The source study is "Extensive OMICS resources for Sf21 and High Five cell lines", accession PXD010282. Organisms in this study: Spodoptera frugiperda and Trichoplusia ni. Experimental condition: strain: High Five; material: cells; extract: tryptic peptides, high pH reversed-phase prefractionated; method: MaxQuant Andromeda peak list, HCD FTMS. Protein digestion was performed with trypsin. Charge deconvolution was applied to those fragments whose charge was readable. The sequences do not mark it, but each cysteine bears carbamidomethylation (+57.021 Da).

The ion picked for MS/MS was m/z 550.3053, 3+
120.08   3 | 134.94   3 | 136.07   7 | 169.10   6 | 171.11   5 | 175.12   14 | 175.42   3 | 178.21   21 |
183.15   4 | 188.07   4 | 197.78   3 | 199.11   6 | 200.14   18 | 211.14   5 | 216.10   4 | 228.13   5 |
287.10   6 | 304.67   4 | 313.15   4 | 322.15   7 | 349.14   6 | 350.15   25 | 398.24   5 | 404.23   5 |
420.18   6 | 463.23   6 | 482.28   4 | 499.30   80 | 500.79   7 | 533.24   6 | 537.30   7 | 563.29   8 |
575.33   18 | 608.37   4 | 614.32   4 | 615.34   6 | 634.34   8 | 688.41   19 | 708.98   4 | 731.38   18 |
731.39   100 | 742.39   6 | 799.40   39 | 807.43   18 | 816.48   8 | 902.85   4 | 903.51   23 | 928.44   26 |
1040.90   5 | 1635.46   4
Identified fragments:
175.12,y1 +R
499.30,y4 +PNI
614.32,y5 +D
799.40,y8 +GGA
928.44,y9 +E
228.13,b2 +NL
398.24,b4 +VA
608.37,b6 +PL
482.28,y4-NH3
200.14,a2
Peptide matches:
1. NLVAPLIEGGADPNIR (confidence 99%)
Chemical formula: C72H121N21O23 | Precursor mass error: -0.2 ppm | Cleavages seen: 8 of 15 | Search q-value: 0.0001 | Order not fixed by the main ion series: N1-L2, V3-A4, P5-L6, G9-A11, P13-I15